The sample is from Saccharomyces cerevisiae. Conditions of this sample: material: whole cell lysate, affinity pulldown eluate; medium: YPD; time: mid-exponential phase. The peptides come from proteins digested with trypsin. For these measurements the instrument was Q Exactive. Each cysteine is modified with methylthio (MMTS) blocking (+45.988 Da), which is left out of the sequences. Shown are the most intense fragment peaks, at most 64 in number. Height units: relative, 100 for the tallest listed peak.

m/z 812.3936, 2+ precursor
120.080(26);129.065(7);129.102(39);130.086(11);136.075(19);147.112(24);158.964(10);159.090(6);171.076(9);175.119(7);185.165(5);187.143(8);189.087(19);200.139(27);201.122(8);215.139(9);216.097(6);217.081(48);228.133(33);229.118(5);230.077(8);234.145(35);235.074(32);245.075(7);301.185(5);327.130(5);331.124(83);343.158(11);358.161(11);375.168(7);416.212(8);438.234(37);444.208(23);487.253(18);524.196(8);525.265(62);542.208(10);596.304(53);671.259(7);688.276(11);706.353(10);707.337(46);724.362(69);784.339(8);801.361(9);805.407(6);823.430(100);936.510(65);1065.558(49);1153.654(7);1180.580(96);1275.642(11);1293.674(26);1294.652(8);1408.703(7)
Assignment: TDNLDELVQASGFSK
Conf.: very strong, 99%
Could also be: none
Modified residues: none; Share of listed intensity explained: 84%; Protein match: Serine/threonine-protein kinase RIO2 (RIO2, P40160); Measured neutral mass: 1622.773 Da; Order taken from the database: T1-D2, G12-F13
Marked peaks:
147.112  y1
234.145  y2
438.234  y4
525.265  y5
596.304  y6
724.362  y7
823.430  y8
936.510  y9
1065.558  y10
1180.580  y11
1293.674  y12
217.081  b2
331.124  b3
444.208  b4
688.276  b6
801.361  b7
129.102  y1-H2O
130.086  y1-NH3
706.353  y7-H2O
707.337  y7-NH3
542.208  b5-NH3
784.339  b7-NH3
189.087  a2
416.212  a4
200.139  internal NL-CO
201.122  internal LD-CO
216.097  internal ASG
228.133  internal NL
229.118  internal LD
230.077  internal DN
245.075  internal DE
343.158  internal DNL
358.161  internal LDE
120.080  F immonium